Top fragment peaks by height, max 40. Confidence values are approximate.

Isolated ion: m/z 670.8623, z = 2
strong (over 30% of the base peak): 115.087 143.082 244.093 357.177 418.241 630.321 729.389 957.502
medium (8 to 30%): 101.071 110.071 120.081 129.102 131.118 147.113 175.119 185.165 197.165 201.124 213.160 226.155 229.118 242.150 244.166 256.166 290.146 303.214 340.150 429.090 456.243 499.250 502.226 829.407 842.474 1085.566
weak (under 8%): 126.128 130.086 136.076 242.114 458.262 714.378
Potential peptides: {"[+43.0058]-VLQDLVPDDRK": "high, 99%"}
Mods: carbamylation on the N-terminus; Calculated monoisotopic mass: 1339.7096 Da; Precursor mass error: +0.3 ppm; Matched intensity: 75%; Observed mass: 1339.710 Da; Order not shown by the fragments: P7-D8
Peaks accounted for: 147.113 = y1; 303.214 = y2; 418.241 = y3; 630.321 = y5; 729.389 = y6; 842.474 = y7; 957.502 = y8; 1085.566 = y9; 143.082 = b1; 256.166 = b2; 499.250 = b4; 129.102 = y1-H2O; 130.086 = y1-NH3; 115.087 = a1; 185.165 = internal LV-CO; 201.124 = internal DL-CO; 213.160 = internal LV; 229.118 = internal DL; 242.150 = internal LQ; 244.093 = internal QD; 357.177 = internal LQD; 456.243 = internal QDLV; 101.071 = immonium Q

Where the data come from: The sample is from Homo sapiens. Sample details: clinical group: histologically normal; time: adult; material: CD4+ T cells; extract: basic reversed-phase peptide fractionation; method: basic reversed-phase fractionation, LTQ Orbitrap Velos; fraction: 07. Digested with trypsin. The technique used to fragment the peptides was HCD.